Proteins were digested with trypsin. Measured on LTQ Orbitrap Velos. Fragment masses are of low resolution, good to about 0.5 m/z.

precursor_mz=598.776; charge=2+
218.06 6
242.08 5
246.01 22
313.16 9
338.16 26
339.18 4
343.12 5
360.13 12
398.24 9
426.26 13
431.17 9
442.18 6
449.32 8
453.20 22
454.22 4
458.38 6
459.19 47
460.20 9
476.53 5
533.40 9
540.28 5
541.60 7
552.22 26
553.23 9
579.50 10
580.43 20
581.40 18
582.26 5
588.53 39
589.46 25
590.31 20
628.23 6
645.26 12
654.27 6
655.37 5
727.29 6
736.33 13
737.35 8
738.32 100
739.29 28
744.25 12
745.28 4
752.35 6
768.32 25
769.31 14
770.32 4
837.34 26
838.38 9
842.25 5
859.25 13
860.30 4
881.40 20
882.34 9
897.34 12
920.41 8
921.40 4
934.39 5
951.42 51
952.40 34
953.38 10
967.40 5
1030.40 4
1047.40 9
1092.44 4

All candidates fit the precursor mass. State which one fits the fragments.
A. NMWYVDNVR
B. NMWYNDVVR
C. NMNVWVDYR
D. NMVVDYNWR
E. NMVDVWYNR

C
In terms of matched b and y ions, the counts are 4 for A, 4 for B, 14 for C, 5 for D and 8 for E.

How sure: 0.99
What each peak is: a(2) = 218.06 | b(2) = 246.01 | y(2) = 338.16 | b(3)-NH3 = 343.12 | b(3) = 360.13 | a(4) = 431.17 | b(4)-NH3 = 442.18 | y(3) = 453.20 | y(3) 13C = 454.22 | b(4) = 459.19 | b(4) 13C = 460.20 | y(4) = 552.22 | y(4) 13C = 553.23 | b(5)-NH3 = 628.23 | b(5) = 645.26 | b(6)-NH3 = 727.29 | y(5) = 738.32 | y(5) 13C = 739.29 | b(6) = 744.25 | b(6) 13C = 745.28 | y(6) = 837.34 | y(6) 13C = 838.38 | b(7)-NH3 = 842.25 | b(7) = 859.25 | b(7) 13C = 860.30 | y(7)-NH3 = 934.39 | y(7) = 951.42 | y(7) 13C = 952.40